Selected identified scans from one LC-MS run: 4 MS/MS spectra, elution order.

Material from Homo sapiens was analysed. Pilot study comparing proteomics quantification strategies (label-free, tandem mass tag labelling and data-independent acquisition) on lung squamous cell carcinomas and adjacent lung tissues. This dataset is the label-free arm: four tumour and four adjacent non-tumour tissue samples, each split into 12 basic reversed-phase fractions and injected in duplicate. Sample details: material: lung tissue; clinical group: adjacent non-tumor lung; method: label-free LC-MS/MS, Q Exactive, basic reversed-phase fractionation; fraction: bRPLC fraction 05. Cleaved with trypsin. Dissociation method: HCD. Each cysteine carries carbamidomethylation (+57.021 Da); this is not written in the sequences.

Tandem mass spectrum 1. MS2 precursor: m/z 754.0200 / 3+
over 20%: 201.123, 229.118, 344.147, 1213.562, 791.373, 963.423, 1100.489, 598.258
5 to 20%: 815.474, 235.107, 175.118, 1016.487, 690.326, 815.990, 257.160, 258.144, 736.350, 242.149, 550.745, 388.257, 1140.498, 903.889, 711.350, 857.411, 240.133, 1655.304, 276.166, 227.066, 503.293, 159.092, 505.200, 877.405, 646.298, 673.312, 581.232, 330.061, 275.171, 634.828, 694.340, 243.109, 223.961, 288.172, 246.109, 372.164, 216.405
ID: VEDFGNAWKLHGDCQDLQK [0.90]
Elemental formula: C98H146N28O32S
Observed mass: 2259.038 Da
Residues the ladder does not order: V1-E2, F4-K9, G12-D13, C14-D16, Q18-K19
Labelled peaks:
ion	m/z
immonium W	159.092
a2	201.123
b2	229.118
internal-LQ	242.149
internal-GNA	243.109
y2-18	257.160
y2-17	258.144
y2	275.171
b3	344.147
y3	388.257
y9^2	550.745
y6	791.373
y8	963.423
y17^2	1016.487
y9	1100.489
y10	1213.562

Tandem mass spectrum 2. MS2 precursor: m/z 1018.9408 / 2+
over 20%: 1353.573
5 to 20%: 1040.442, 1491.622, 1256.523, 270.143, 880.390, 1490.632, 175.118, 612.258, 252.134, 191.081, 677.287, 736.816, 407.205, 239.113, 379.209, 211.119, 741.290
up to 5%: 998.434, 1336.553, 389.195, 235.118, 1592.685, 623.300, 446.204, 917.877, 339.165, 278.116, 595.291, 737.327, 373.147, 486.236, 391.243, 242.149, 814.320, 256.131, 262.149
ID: [Carbamyl]-FSPATHPSEGLEENYCR [0.99]
Elemental formula: C86H125N25O31S
Observed mass: 2035.867 Da
Residues the ladder does not order: P3-A4, S8-E9, G10-E12, N14-C16
Labelled peaks:
ion	m/z
y1	175.118
b1	191.081
internal-TH-28	211.119
internal-HP	235.118
internal-TH	239.113
internal-PAT-18	252.134
internal-SPA	256.131
internal-PAT	270.143
b2	278.116
internal-PATH	407.205
b4	446.204
y4	612.258
y11^2	677.287
y12-18^2	736.816
y5	741.290
y15^2	880.390
y8	1040.442
y10	1256.523
y11-17	1336.553
y11	1353.573
y12	1490.632

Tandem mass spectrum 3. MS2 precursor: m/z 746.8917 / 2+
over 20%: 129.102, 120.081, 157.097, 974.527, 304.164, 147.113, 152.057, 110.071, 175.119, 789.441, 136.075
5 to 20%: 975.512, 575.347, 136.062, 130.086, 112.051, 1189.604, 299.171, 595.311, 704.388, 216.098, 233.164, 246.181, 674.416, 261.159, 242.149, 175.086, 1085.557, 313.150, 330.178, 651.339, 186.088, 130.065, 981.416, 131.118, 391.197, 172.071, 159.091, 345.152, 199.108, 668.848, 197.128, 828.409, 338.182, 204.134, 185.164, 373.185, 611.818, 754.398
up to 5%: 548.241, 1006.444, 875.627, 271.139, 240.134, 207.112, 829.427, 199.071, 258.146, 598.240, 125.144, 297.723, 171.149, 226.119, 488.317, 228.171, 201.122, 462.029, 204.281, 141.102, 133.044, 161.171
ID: [Carbamyl]-LFSQGQDVSNKVK [0.99]
Elemental formula: C64H105N19O22
Observed mass: 1491.769 Da
Residues the ladder does not order: G5-Q6, N10-K11
Labelled peaks:
ion	m/z
immonium F	120.081
a1	129.102
y1-17	130.086
y1	147.113
b1	157.097
internal-QG	186.088
internal-SQ	216.098
y2-18	228.171
y2	246.181
b2	304.164
internal-SNK	330.178
b3-18	373.185
b3	391.197
y4	488.317
y5	575.347
y11^2	595.311
y12^2	668.848
y6	674.416
y7	789.441
y9	974.527
y10-17	1085.557
y11	1189.604

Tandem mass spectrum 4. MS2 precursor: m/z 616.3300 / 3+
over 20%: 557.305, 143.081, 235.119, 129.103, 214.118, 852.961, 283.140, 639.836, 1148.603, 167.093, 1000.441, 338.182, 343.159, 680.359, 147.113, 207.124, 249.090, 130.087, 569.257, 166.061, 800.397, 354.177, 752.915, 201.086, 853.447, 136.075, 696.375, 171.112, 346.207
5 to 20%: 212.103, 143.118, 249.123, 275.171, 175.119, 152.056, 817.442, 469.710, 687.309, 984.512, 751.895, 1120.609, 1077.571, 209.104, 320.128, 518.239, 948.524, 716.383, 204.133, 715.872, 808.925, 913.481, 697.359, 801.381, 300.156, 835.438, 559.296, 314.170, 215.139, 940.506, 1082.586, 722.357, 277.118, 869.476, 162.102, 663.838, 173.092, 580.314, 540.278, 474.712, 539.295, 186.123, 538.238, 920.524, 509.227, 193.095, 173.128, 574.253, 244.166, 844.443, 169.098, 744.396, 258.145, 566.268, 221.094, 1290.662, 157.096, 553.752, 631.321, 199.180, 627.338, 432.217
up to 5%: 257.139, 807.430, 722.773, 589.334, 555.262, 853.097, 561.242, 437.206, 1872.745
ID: [Carbamyl]-VAELLLERDAHPNAAGK [0.99]
Elemental formula: C79H131N25O26
Observed mass: 1845.968 Da
Residues the ladder does not order: L6-D9, A10-H11, P12-N13
Labelled peaks:
ion	m/z
y1-18	129.103
y1-17	130.087
b1	143.081
y1	147.113
a2	186.123
y2	204.133
b2	214.118
y3-17	258.145
y3	275.171
internal-PNA	283.140
internal-AEL	314.170
b3	343.159
y4	346.207
internal-PNAA	354.177
y6-17	540.278
y6	557.305
y12-17^2	631.321
y12^2	639.836
y13^2	696.375
y14-17^2	744.396
y14^2	752.915
y15-17^2	808.925
y15^2	817.442
y16-17^2	844.443
y16^2	852.961
b9	1082.586
b11	1290.662